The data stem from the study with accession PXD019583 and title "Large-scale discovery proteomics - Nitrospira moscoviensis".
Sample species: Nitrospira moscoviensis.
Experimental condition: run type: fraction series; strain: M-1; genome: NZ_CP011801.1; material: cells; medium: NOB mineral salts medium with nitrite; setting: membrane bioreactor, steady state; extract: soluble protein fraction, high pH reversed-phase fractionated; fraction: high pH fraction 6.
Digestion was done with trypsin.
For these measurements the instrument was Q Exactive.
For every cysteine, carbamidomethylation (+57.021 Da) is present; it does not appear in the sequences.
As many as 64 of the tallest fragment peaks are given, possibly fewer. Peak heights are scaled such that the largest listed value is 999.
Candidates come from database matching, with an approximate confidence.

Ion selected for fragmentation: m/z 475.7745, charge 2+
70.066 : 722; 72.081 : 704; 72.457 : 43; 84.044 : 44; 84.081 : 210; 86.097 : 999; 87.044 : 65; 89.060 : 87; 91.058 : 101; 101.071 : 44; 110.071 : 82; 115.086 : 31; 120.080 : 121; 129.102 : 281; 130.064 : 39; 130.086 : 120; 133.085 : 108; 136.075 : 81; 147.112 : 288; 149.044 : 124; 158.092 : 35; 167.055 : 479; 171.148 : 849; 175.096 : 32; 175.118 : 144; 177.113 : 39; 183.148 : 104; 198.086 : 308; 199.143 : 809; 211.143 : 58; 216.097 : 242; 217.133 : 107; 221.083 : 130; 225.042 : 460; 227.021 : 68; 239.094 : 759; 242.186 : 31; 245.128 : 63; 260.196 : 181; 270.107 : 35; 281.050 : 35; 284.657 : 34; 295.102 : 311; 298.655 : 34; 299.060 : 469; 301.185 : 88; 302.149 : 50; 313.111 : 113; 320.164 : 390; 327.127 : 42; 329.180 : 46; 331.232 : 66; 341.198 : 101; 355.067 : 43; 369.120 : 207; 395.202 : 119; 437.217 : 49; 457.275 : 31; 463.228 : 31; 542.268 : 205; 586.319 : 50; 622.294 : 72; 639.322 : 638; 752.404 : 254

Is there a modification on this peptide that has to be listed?
None.

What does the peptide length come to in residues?
It contains 8 residues.

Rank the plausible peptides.
VVLPFGYR [secure, 99%]

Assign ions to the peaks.
immonium P = 70.066; immonium V = 72.081; immonium L/I = 86.097; immonium F = 120.080; immonium Y = 136.075; y1-NH3 = 158.092; a2 = 171.148; y1 = 175.118; LP-CO internal = 183.148; b2 = 199.143; LP internal = 211.143; PF-CO internal = 217.133; PF internal = 245.128; PFG internal = 302.149; y5++ = 320.164; y3 = 395.202; VLPF internal = 457.275; y4 = 542.268; y5-NH3 = 622.294; y5 = 639.322; y6 = 752.404

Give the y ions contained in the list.
y1, y3, y4, y5 and y6.

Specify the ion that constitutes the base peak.
That's immonium L/I at m/z 86.097, in other words the immonium ion of leucine or isoleucine.